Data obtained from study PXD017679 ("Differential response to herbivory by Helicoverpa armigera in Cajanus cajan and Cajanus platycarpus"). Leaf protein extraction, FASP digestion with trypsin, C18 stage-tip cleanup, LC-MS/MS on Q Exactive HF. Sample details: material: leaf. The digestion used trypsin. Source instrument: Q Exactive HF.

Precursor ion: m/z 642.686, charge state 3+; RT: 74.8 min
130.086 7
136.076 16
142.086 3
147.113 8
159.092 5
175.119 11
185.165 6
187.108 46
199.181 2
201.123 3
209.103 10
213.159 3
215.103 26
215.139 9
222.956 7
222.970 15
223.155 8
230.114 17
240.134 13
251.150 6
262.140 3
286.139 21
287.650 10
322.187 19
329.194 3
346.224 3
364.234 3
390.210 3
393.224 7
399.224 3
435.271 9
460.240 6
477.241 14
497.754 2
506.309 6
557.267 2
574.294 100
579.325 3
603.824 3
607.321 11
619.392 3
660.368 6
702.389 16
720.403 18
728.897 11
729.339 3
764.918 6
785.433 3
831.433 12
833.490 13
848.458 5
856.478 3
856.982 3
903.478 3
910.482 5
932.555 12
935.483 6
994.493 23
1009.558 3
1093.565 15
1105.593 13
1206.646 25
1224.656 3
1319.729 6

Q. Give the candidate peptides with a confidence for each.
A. DVALAHILVYEKPSASGR (very strong, 99%)

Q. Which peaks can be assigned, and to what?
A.
175.119,y1
390.210,y4
477.241,y5
574.294,y6
287.650,y6++
702.389,y7
831.433,y8
994.493,y9
497.754,y9++
1093.565,y10
1206.646,y11
603.824,y11++
1319.729,y12
660.368,y12++
728.897,y13++
856.478,y16++
215.103,b2
286.139,b3
399.224,b4
607.321,b6
720.403,b7
833.490,b8
932.555,b9
1224.656,b11
557.267,y6-NH3
187.108,a2
579.325,a6
185.165,internal-LV-CO
209.103,internal-AH
213.159,internal-LV
223.155,internal-HI-CO
251.150,internal-HI
322.187,internal-LAH
364.234,internal-HIL
393.224,internal-ALAH
435.271,internal-LAHI
136.076,Imm-Y
856.982,y16++ 13C

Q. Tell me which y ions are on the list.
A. y1, y4, y5, y6, y7, y8, y9, y10, y11, y12, y13 and y16.

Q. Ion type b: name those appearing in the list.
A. b2, b3, b4, b6, b7, b8, b9 and b11.